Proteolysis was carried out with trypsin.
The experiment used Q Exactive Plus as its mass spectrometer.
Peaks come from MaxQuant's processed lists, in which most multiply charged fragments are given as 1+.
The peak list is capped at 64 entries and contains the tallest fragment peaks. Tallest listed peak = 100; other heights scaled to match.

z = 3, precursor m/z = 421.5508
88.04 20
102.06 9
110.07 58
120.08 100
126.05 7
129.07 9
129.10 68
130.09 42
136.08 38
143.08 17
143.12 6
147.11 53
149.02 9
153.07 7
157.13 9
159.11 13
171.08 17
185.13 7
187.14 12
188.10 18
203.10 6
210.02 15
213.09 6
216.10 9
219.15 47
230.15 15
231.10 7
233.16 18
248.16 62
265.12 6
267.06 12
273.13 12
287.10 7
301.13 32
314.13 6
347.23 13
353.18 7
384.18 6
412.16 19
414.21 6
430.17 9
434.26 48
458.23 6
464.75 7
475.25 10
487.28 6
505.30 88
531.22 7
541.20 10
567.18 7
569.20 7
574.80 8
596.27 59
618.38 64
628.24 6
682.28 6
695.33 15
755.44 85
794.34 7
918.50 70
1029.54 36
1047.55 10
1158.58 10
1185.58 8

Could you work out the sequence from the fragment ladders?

A neutral mass of 1261.631 Da follows from the precursor at m/z 421.5508 with charge 3+.

y series, read from the C-terminus, beginning at water plus a proton (19.018):
y1 147.11: +128.09 = K
y2 248.16: +101.05 = T
y3 347.23: +99.07 = V
y4 434.26: +87.03 = S
y5 505.30: +71.04 = A
y6 618.38: +113.08 = L/I
y7 755.44: +137.06 = H
y8 918.50: +163.06 = Y
y9 1047.55: +129.05 = E
Subtracting the last y ion from MH+: 215.09 = a gap that fits N + T, or Q + S (order open)

Sequence with mass gaps: <gap 215.09>EYHLASVTK. Each L may be isoleucine.

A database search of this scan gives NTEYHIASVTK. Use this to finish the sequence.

- NT: calculated 215.091, observed 215.09
Whole peptide: calculated 1261.630 Da, measured 1261.631.

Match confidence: 0.99
Peak identities: imm E (102.06), imm H (110.07), y1-H2O (129.10), y1-NH3 (130.09), imm Y (136.08), y1 (147.11), int. IA-CO (157.13), int. IA (185.13), a2 (188.10), int. TE-CO (203.10), int. TE-H2O (213.09), b2 (216.10), y2-H2O (230.15), int. TE (231.10), y2 (248.16), int. YH-CO (273.13), int. YH (301.13), b5-H2O(2+) (314.13), y3 (347.23), int. EYH-H2O (412.16), int. YHI (414.21), int. EYH (430.17), y4 (434.26), y5-H2O (487.28), y5 (505.30), int. TEYH (531.22), y10(2+) (574.80), y6 (618.38), b5-NH3 (628.24), y7 (755.44), y8 (918.50), y9-H2O (1029.54), y9 (1047.55)